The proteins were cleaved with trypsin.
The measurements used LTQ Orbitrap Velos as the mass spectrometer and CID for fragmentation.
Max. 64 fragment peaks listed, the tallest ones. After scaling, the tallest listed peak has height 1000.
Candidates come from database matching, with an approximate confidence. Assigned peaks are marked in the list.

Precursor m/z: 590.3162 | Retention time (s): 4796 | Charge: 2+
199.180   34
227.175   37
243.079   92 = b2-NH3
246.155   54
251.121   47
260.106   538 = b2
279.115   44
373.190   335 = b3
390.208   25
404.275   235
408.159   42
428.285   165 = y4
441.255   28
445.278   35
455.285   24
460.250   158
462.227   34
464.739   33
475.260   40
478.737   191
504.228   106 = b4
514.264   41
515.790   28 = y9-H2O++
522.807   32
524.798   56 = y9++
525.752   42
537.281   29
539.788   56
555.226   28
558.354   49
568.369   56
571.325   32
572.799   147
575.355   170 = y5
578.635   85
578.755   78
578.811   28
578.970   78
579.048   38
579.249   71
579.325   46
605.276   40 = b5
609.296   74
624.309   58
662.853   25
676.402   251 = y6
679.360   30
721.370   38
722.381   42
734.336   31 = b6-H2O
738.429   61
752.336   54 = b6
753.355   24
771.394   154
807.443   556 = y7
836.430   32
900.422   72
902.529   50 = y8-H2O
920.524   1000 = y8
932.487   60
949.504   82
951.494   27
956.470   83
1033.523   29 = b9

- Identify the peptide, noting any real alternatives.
  MQIMTFPLAK (prob. 0.99)

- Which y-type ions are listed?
  y4, y5, y6, y7, y8 and y9.

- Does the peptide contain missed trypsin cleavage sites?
  There are none.